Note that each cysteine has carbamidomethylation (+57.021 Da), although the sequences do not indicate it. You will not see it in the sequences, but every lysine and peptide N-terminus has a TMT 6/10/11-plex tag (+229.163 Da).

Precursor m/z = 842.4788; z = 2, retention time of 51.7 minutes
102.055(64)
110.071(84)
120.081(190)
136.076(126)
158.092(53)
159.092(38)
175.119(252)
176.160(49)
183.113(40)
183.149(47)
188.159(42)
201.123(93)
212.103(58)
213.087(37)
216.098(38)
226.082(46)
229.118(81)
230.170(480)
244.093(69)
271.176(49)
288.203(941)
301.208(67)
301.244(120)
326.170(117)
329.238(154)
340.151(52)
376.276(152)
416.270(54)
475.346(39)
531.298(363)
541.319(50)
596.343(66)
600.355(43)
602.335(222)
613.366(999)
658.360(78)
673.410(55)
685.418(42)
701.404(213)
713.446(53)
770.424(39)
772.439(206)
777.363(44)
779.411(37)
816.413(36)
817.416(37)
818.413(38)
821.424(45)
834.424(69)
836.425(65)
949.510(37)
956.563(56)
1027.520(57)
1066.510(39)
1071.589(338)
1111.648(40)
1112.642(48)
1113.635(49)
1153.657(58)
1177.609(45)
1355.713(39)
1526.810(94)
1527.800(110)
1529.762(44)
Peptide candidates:
#1 VSDAVAALDPLDLR: near certain
Elemental formula: C71[13C]4H127N18[15N]O24
Calculated mass: 1682.9406 Da
Error: +1.5 ppm
Intensity explained: 67%
Bonds covered: 10 of 13
Measured neutral mass: 1682.943 Da
Fragment annotation:
y5: 613.366
y2: 288.203
intact tag: 230.170
b3: 531.298
b9: 1071.589
y1: 175.119
b4: 602.335
b5: 701.404
b6: 772.439
b1: 329.238
a1: 301.244
LDP internal: 326.170
LD-CO internal: 201.123
LD internal: 229.118
y5-NH3: 596.343
y11: 1153.657
b8: 956.563
a5: 673.410
b2: 416.270
y1-NH3: 158.092
y2-NH3: 271.176
y13: 1355.713
DP internal: 213.087

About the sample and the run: The sample originates from Homo sapiens. Sample details: run type: fraction series; material: synovial tissue; mixed groups: rheumatoid arthritis pools and osteoarthritis pools; extract: high pH reversed-phase peptide fraction. The peptides come from proteins digested with trypsin. Instrument used: Q Exactive. Fragmentation used: HCD.